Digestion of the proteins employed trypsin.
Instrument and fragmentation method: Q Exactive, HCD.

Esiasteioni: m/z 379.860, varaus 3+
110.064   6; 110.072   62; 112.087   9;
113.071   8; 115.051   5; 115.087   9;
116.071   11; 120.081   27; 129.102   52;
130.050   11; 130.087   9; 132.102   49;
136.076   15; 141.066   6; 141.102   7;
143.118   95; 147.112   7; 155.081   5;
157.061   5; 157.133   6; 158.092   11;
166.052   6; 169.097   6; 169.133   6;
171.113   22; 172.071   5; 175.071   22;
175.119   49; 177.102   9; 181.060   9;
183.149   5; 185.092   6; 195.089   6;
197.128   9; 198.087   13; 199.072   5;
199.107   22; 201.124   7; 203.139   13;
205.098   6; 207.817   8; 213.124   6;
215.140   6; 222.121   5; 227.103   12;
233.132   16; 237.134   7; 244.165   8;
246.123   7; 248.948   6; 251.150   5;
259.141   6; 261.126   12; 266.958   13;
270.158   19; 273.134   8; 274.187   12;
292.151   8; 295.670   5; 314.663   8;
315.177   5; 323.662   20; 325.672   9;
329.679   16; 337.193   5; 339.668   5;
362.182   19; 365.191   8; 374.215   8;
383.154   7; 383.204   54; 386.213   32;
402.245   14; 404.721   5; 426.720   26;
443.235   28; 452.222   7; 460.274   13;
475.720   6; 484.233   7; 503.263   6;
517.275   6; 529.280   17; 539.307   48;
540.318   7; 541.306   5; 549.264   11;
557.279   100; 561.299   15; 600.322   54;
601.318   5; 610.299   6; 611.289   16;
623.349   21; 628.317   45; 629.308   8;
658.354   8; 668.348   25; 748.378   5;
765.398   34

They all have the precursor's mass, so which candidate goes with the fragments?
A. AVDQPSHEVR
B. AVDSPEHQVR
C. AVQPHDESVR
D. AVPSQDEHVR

B: AVDSPEHQVR. The number of matched b and y ions is 5 for A, 11 for B, 4 for C and 4 for D.

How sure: 0.99
Annotation:
  175.119 y1
  274.187 y2
  402.245 y3
  539.307 y4
  270.158 y4++
  668.348 y5
  765.398 y6
  383.204 y6++
  426.720 y7++
  484.233 y8++
  171.113 b2
  158.092 y1-NH3
  325.672 y5-H2O++
  748.378 y6-NH3
  475.720 y8-NH3++
  143.118 a2
  365.191 internal HQV
  110.072 imm. H
  112.087 imm. R-NH3